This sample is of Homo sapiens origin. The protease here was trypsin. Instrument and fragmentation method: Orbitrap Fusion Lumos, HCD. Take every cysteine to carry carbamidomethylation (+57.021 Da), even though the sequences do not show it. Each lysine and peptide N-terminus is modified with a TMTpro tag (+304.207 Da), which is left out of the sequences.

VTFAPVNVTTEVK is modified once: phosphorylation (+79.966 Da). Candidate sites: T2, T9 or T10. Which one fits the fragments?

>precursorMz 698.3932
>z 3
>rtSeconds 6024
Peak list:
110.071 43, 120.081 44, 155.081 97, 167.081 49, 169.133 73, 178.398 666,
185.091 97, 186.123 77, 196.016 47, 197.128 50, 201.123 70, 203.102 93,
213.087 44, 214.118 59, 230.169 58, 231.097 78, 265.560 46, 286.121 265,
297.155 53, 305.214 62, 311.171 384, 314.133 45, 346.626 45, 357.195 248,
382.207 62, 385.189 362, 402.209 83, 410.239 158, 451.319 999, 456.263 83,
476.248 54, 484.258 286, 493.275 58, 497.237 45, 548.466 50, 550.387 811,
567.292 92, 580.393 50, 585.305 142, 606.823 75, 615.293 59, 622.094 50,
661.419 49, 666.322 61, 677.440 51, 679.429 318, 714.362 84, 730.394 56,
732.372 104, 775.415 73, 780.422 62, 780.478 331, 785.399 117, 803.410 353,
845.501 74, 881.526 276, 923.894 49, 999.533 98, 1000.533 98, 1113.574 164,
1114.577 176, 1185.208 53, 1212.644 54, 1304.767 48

The modification resides on T2; written in full, VT(+79.97)FAPVNVTTEVK. Agreement with b4 at 803.410, y5 at 881.526 and b7 at 1113.574 is found for T2 but not for T9. The modification must be on T2, not on T10, to fit y4 at 780.478, b4 at 803.410 and y5 at 881.526.

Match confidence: very likely
Fragment ions: 451.319 [y1 +K], 550.387 [y2 +V], 679.429 [y3 +E], 780.478 [y4 +T], 881.526 [y5 +T], 585.305 [b2 +VT(+79.97)], 732.372 [b3 +F], 803.410 [b4 +A], 999.533 [b6 +PV], 1113.574 [b7 +N], 1212.644 [b8 +V], 661.419 [y3-H2O], 567.292 [b2-H2O], 714.362 [b3-H2O], 785.399 [b4-H2O], 775.415 [a4], 186.123 [internal-VN-CO], 201.123 [internal-VT], 203.102 [internal-TT], 213.087 [internal-TE-H2O], 214.118 [internal-VN], 231.097 [internal-TE], 311.171 [internal-PVN], 120.081 [immonium F], 305.214 [whole tag], 1000.533 [b6 M+1], 1114.577 [b7 M+1]